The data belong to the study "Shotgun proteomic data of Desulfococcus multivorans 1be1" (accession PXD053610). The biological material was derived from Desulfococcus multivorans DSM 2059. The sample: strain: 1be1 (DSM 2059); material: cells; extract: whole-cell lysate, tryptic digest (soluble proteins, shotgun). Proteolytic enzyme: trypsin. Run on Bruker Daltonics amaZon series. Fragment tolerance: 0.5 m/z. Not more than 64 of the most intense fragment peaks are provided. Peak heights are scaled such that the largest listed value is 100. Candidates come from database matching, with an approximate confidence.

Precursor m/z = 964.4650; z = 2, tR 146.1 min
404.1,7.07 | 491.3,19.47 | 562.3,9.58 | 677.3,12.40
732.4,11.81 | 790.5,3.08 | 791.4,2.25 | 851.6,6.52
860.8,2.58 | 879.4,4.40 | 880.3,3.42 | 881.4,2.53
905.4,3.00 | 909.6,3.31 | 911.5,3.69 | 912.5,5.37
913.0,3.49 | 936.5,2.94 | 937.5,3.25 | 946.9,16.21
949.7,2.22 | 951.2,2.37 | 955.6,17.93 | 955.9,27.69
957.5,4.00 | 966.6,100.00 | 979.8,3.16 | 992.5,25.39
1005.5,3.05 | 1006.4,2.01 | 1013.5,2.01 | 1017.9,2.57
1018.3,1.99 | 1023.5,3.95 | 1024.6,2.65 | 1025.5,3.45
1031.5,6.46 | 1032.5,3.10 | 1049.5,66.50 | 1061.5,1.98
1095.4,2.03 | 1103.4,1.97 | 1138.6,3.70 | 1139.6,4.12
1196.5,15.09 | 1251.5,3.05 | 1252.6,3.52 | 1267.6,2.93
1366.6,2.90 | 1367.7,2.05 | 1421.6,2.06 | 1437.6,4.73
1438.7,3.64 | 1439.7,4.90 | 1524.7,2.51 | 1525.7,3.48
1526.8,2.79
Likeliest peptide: ELEAFAAFGSDLDASTQR
Est. probability: 0.99
Elemental formula: C83H126N22O31
Monoisotopic mass: 1926.8959 Da
Error: +10.1 ppm
Share of listed intensity explained: 52%
Bond coverage: 10 of 17
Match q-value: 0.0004
Protein match: ATP synthase subunit alpha (atpA, S7UXU7)
Protein's organism: Desulfococcus multivorans
Precursor neutral mass: 1926.915 Da
Residues the ladder does not order: E1-A6, T16-R18
Interpreted peaks:
y10: 1049.5
y9: 992.5
y4: 491.3
prec-H2O²⁺: 955.6
y11: 1196.5
y6: 677.3
b7: 732.4
y5: 562.3
y3: 404.1
a8: 851.6
y10-H2O: 1031.5
b14: 1437.6
b8: 879.4
b10: 1023.5
b11: 1138.6
b14 iso1: 1438.7
y7: 790.5
b10-H2O: 1005.5
b12: 1251.5
y8: 905.4
b9: 936.5
y12: 1267.6
b13: 1366.6
b10 iso1: 1024.6
b15: 1524.7
b13 iso1: 1367.7
b10-H2O iso1: 1006.4